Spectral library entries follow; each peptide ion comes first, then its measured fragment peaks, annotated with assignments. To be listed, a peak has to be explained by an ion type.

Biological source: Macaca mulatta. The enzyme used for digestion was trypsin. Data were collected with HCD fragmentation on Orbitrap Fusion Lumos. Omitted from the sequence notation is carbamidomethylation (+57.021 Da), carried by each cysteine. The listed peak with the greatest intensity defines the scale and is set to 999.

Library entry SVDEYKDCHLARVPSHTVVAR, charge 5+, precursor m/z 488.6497
(159.113 999) a(2)
(175.119 41) y(1)
(187.108 118) b(2)
(341.706 30) y(6) 2+
(345.227 143) y(3)
(444.296 148) y(4)
(534.964 51) y(14) 3+
(545.340 203) y(5)
(573.306 101) y(15) 3+
(596.852 49) y(11) 2+
(616.006 77) y(16) 3+
(616.341 111) y(16) 3+ M+1
(653.394 63) y(12) 2+
(670.359 99) y(17) 3+
(751.709 35) y(19) 3+
(859.456 34) y(15) 2+
Confidence in the match: 99%

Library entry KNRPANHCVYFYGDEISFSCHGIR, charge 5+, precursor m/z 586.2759
(173.056 92) int. GD
(175.119 111) y(1)
(207.113 207) int. SF-CO
(217.083 58) int. DE-CO
(235.109 60) int. SF
(245.077 138) int. DE
(283.145 192) int. YF-CO
(302.099 212) int. GDE
(311.141 68) int. YF
(336.120 69) int. YGD
(345.225 192) y(3)
(359.852 81) b(9) 3+
(365.178 163) y(6) 2+
(409.725 89) b(7) 2+
(414.206 108) b(10) 3+
(438.712 215) y(7) 2+
(465.167 60) int. YGDE
(473.225 83) y(8)-H2O 2+
(482.228 720) y(8) 2+
(482.287 111) y(4)
(489.740 249) b(8) 2+
(530.760 114) b(9)-NH3 2+
(538.772 366) y(9) 2+
(539.274 802) b(9) 2+
(594.287 119) y(10)-H2O 2+
(603.294 141) y(10) 2+
(612.294 125) b(10)-NH3 2+
(620.806 963) b(10) 2+
(642.317 181) y(5)
(660.805 165) y(11) 2+
(685.829 156) b(11)-NH3 2+
(689.316 565) y(12) 2+
(694.340 999) b(11) 2+
(729.349 609) y(6)
(770.848 299) y(13) 2+
(775.871 136) b(12) 2+
(804.381 108) b(13) 2+
(844.384 108) y(14) 2+
(861.895 235) b(14) 2+
(876.417 347) y(7)
(917.906 79) b(15)-NH3 2+
(926.416 242) b(15) 2+
(963.448 929) y(8)
(1076.533 155) y(9)
Confidence in the match: 99%

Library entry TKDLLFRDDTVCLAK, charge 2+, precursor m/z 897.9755
(147.113 570) y(1)
(200.140 180) y(2)-H2O
(201.123 98) y(2)-NH3
(218.150 999) y(2)
(230.150 242) b(2)
(246.127 219) int. CL-CO
(274.122 181) int. CL
(331.235 422) y(3)
(458.263 121) b(4)
(491.266 662) y(4)
(571.346 92) b(5)
(603.311 105) b(10) 2+
(643.842 93) b(11)-H2O 2+
(652.848 184) b(11) 2+
(653.347 202) b(11) 2+ M+1
(691.383 240) y(6)
(723.859 96) b(12)-H2O 2+
(725.891 356) y(12) 2+
(732.864 537) b(12) 2+
(783.405 114) y(13) 2+
(789.402 250) b(13) 2+
(789.907 268) b(13) 2+ M+1
(806.410 99) y(7)
(824.924 245) b(14) 2+
(874.515 93) b(7)
(888.969 125) precursor-H2O 2+
(889.469 221) precursor-NH3 2+
(989.540 174) b(8)
(1077.538 113) y(9)
(1104.569 496) b(9)
(1187.612 100) b(10)-H2O
(1205.620 287) b(10)
(1224.607 212) y(10)
(1276.688 478) a(11)
(1304.685 730) b(11)
(1337.695 142) y(11)
(1436.725 137) a(12)
(1464.716 241) b(12)
(1549.804 494) a(13)
(1565.805 189) y(13)
(1577.799 297) b(13)
(1620.836 201) a(14)
(1648.839 291) b(14)
Confidence in the match: 99%